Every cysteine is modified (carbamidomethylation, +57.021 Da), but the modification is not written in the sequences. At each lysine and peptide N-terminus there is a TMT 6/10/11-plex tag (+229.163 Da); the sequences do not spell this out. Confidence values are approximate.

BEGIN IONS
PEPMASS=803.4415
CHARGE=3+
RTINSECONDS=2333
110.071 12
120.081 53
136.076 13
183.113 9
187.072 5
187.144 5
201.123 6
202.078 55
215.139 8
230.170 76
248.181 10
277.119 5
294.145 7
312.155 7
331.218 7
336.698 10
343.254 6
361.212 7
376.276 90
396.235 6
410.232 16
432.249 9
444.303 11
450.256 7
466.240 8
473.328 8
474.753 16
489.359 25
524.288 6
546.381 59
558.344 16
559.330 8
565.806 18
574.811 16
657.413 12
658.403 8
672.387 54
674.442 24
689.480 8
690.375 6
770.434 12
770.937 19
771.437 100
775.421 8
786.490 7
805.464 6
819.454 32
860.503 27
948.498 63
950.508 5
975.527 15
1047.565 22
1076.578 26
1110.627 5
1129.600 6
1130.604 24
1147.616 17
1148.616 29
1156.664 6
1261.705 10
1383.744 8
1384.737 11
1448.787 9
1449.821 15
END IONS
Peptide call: TINNFEVTLATDGEQGLK - very strong
Modified residues: only the fixed ones; Formula: C100[13C]8H176N24[15N]2O35; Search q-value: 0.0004; Precursor neutral mass: 2407.303 Da; Peptide ends: one end was not made by the enzyme
Ions assigned: 120.08 [immonium F] | 183.11 [internal-VT-H2O] | 187.07 [internal-GE] | 187.14 [internal-TL-CO] | 201.12 [internal-VT] | 215.14 [internal-TL] | 230.17 [intact tag] | 277.12 [internal-FE] | 331.22 [b1] | 376.28 [y1] | 444.30 [b2] | 489.36 [y2] | 546.38 [y3] | 558.34 [b3] | 657.41 [y4-NH3] | 672.39 [b4] | 674.44 [y4] | 819.45 [b5] | 860.50 [y6] | 948.50 [b6] | 975.53 [y7] | 1047.57 [b7] | 1076.58 [y8] | 1129.60 [y9-H2O] | 1130.60 [b8-H2O] | 1147.62 [y9] | 1148.62 [b8] | 1261.71 [b9]

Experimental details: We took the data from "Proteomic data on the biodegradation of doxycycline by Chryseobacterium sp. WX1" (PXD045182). The sample analysed here came from Chryseobacterium sp. P567. The sample: strain: WX1; material: cells; time: 24 h; medium: doxycycline degradation medium. The protein sample was treated with trypsin for digestion. Instrument used: Orbitrap Exploris 480. Fragmentation used: HCD.